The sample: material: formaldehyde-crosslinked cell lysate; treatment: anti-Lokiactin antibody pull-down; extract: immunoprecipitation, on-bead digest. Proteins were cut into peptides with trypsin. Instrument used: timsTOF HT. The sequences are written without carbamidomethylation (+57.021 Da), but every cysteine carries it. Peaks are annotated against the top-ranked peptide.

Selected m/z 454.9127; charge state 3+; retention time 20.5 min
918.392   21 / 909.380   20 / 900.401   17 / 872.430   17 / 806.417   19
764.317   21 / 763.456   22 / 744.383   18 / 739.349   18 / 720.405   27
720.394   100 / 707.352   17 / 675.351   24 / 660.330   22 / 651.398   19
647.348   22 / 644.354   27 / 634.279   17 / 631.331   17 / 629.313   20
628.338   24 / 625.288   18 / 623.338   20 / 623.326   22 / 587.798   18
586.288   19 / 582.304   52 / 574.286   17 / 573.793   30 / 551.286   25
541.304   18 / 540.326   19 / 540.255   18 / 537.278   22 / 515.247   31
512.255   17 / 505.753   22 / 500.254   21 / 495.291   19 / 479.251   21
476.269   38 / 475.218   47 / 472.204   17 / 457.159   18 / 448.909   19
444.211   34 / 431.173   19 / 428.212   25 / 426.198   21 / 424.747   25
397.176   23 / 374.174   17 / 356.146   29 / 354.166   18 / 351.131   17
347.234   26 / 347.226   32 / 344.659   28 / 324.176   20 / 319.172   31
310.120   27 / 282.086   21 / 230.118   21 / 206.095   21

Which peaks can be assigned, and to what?
y3 at 347.226 | y4 at 476.269 | y5 at 623.338 | y6 at 720.394 | y7++ at 424.747 | y10++ at 582.304 | b4 at 444.211 | b5 at 515.247 | y10-NH3++ at 573.793 | b4-H2O at 426.198 | prec-H2O+++ at 448.909 | int PFET at 475.218 | int PFETV at 574.286

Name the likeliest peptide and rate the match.
AKEDAKPFETVK
Confidence: 0.99
Also possible: nothing close

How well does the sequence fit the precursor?
Calculation gives m/z 454.9136, hence an error of -2.1 ppm.

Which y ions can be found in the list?
y3, y4, y5, y6, y7 and y10.